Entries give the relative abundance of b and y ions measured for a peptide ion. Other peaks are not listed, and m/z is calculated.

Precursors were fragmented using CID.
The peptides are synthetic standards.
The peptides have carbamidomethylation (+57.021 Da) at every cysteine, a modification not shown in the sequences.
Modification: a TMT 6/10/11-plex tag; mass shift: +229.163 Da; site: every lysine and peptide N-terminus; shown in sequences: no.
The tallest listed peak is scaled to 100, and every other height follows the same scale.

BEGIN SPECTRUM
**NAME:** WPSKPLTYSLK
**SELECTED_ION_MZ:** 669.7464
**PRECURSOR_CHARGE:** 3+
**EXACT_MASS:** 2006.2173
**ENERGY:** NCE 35
796.495  100 [y10++];
416.250  21 [b1+];
479.300  14 [b4++];
1050.640  12 [y7+];
584.368  10 [b6++];
634.892  9 [b7++];
739.455  9 [y4+];
576.392  7 [y3+];
759.940  7 [b9++];
376.276  6 [y1+];
840.503  6 [y5+];
489.360  4 [y2+];
716.424  4 [b8++];
747.968  4 [y9++];
704.452  3 [y8++];
816.482  3 [b10++];
513.302  1 [b2+];
957.592  1 [b4+]
END SPECTRUM

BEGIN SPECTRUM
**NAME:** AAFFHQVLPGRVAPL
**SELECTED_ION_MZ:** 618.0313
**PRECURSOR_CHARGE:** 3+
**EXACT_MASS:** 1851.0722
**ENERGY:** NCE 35
709.436  100 [y7+];
572.329  81 [b8++];
812.470  68 [b13++];
466.253  58 [b6++];
515.787  56 [b7++];
822.520  49 [y8+];
921.588  32 [y9+];
666.381  30 [b4+];
803.440  23 [b5+];
667.391  17 [y12++];
411.763  13 [y8++];
402.224  12 [b5++];
229.155  8 [y2+];
519.313  8 [b3+];
1049.647  8 [y10+];
776.443  4 [y14++];
355.221  3 [y7++];
593.856  3 [y11++];
727.417  3 [b11++];
525.327  1 [y10++]
END SPECTRUM

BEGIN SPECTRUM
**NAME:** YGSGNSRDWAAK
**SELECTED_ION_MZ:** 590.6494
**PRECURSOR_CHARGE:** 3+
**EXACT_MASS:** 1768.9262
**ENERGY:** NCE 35
704.429  100 [y4+];
533.759  99 [b8++];
447.313  90 [y2+];
689.357  90 [y11++];
518.350  74 [y3+];
376.276  49 [y1+];
476.246  48 [b7++];
819.456  38 [y5+];
697.836  31 [b11++];
708.351  30 [b5+];
393.234  20 [b1+];
537.287  14 [b3+];
660.847  14 [y10++];
662.318  14 [b10++];
795.383  14 [b6+];
626.799  13 [b9++];
450.255  11 [b2+];
617.331  11 [y9++];
531.798  8 [y7++];
1066.511  8 [b8+];
594.308  7 [b4+];
488.282  6 [y6++];
188.642  4 [y1++];
951.485  2 [b7+];
1323.628  1 [b10+];
1394.665  1 [b11+]
END SPECTRUM

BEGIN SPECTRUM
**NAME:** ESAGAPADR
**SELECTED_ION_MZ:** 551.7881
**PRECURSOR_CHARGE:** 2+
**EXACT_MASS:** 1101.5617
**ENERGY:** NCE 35
928.457  100 [b8+];
645.341  77 [b5+];
744.363  37 [y8+];
175.119  35 [y1+];
529.273  22 [y5+];
359.213  21 [b1+];
517.282  21 [b3+];
574.303  19 [b4+];
446.245  14 [b2+];
458.236  13 [y4+];
586.294  13 [y6+];
813.430  13 [b7+];
657.331  11 [y7+];
329.169  2 [y7++];
742.393  2 [b6+];
361.183  1 [y3+]
END SPECTRUM

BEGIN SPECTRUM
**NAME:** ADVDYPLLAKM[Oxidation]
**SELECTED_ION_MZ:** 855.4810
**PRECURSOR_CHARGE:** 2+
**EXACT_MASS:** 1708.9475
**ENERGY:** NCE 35
630.330  100 [b4+];
772.958  58 [b10++];
1080.632  43 [y7+];
793.393  32 [b5+];
416.234  29 [b2+];
917.569  20 [y6+];
1116.614  12 [b8+];
1294.728  10 [y9+];
1187.651  8 [b9+];
515.303  7 [b3+];
1003.530  7 [b7+];
1195.659  7 [y8+];
459.288  6 [y6++];
594.348  6 [y3+];
301.207  5 [b1+];
707.432  4 [y4+];
523.311  3 [y2+];
820.516  3 [y5+];
890.446  3 [b6+];
1409.755  3 [y10+];
598.333  2 [y8++]
END SPECTRUM

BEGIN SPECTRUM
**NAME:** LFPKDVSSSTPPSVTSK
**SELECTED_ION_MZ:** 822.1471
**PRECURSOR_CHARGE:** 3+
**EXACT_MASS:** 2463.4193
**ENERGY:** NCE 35
944.561  100 [y7+];
530.334  81 [b5++];
760.940  79 [b10++];
472.820  73 [b4++];
847.509  30 [y6+];
988.059  30 [y15++];
710.416  29 [b9++];
1061.593  25 [y16++];
564.355  24 [y3+];
1520.801  15 [y13+];
463.308  12 [y2+];
490.323  12 [b2+];
623.384  12 [b7++];
750.456  12 [y5+];
1405.774  12 [y12+];
579.868  11 [b6++];
1045.609  11 [y8+];
343.254  9 [b1+];
663.424  9 [y4+];
666.900  8 [b8++];
901.509  7 [b13++];
1132.641  7 [y9+];
376.276  6 [y1+];
951.043  6 [b14++];
424.258  5 [y6++];
1059.660  5 [b5+];
1306.705  5 [y11+];
1001.567  4 [b15++];
1219.673  4 [y10+];
1419.825  3 [b9+];
1045.083  2 [b16++];
1245.761  2 [b7+];
282.681  1 [y3++];
523.308  1 [y8++];
1158.729  1 [b6+]
END SPECTRUM

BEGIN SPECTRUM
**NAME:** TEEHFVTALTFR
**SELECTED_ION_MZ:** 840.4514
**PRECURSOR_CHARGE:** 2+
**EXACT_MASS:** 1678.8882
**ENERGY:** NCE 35
807.472  100 [y7+];
1091.600  75 [y9+];
589.303  56 [b3+];
954.541  54 [y8+];
726.362  47 [b4+];
460.260  37 [b2+];
1220.642  37 [y10+];
708.404  34 [y6+];
972.499  34 [b6+];
873.430  33 [b5+];
1349.685  23 [y11+];
572.795  17 [b8++];
607.356  15 [y5+];
610.825  14 [y10++];
1257.668  13 [b9+];
486.753  12 [b6++];
537.277  12 [b7++];
1144.584  12 [b8+];
1073.547  10 [b7+];
1505.784  10 [b11+];
331.218  9 [b1+];
423.235  8 [y3+];
536.319  8 [y4+];
679.861  6 [b10++];
629.337  5 [b9++];
753.396  5 [b11++];
322.187  3 [y2+];
477.774  3 [y8++];
546.303  3 [y9++];
1358.715  3 [b10+];
354.706  2 [y6++]
END SPECTRUM

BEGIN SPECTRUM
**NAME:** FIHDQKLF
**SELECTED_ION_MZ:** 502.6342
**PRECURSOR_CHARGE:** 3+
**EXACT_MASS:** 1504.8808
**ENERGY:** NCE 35
371.708  100 [b4++];
435.737  100 [b5++];
490.323  67 [b2+];
314.194  43 [b3++];
627.382  43 [b3+];
636.428  43 [y3+];
764.487  24 [y4+];
879.514  19 [y5+];
377.239  14 [b1+];
614.366  14 [b6++];
742.409  14 [b4+];
279.170  10 [y2+];
440.260  5 [y5++];
508.790  5 [y6++]
END SPECTRUM

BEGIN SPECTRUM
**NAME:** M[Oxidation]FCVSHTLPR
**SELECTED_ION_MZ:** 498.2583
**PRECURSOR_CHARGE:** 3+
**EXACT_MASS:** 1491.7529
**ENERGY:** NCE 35
486.303  100 [y4+];
623.362  46 [y5+];
312.185  31 [y5++];
710.394  31 [y6+];
355.701  23 [y6++];
385.256  23 [y3+];
554.759  23 [b7++];
684.305  23 [b3+];
783.373  23 [b4+];
272.172  15 [y2+];
377.206  15 [b1+];
611.302  15 [b8++];
870.405  15 [b5+];
524.274  8 [b2+]
END SPECTRUM

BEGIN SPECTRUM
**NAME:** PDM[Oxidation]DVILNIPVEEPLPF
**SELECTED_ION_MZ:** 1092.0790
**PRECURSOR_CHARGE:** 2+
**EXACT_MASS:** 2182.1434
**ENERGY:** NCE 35
1256.676  100 [b9+];
927.482  81 [y8+];
1710.882  26 [b13+];
1921.019  21 [b15+];
1452.797  17 [b11+];
1581.840  12 [b12+];
1029.549  11 [b7+];
916.465  10 [b6+];
1143.592  10 [b8+];
473.276  9 [y4+];
1040.566  9 [y9+];
1154.609  7 [y10+];
1267.693  7 [y11+];
731.361  6 [y6+];
602.318  4 [y5+];
803.381  3 [b5+];
830.429  2 [y7+];
1380.777  2 [y12+];
704.312  1 [b4+]
END SPECTRUM

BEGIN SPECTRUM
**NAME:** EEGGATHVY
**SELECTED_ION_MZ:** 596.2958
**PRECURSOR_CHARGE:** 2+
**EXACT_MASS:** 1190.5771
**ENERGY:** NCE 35
456.225  100 [b7++];
505.759  70 [b8++];
774.383  18 [b6+];
911.442  7 [b7+];
673.335  4 [b5+];
281.150  2 [y2+];
418.208  2 [y3+];
488.255  2 [b2+];
519.256  1 [y4+]
END SPECTRUM

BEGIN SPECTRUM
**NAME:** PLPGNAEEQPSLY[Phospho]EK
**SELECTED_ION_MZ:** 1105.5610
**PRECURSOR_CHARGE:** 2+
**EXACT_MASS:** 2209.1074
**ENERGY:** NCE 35
1045.517  100 [y6+];
1165.605  93 [b9+];
1037.547  49 [b8+];
440.307  47 [b2+];
1770.815  47 [y13+];
908.504  33 [b7+];
708.424  19 [b5+];
376.276  17 [y1+];
748.348  17 [y3+];
779.461  16 [b6+];
948.464  13 [y5+];
1502.698  13 [y10+];
1834.846  13 [b14+];
1462.774  12 [b12+];
1673.762  12 [y12+];
861.432  10 [y4+];
885.911  9 [y13++];
594.381  7 [b4+];
505.318  6 [y2+];
1349.690  6 [b11+];
1616.741  5 [y11+];
1705.804  5 [b13+];
751.852  4 [y10++];
1431.661  4 [y9+];
1262.658  3 [b10+];
808.874  2 [y11++];
1302.618  2 [y8+];
1883.899  2 [y14+];
537.360  1 [b3+];
1173.575  1 [y7+]
END SPECTRUM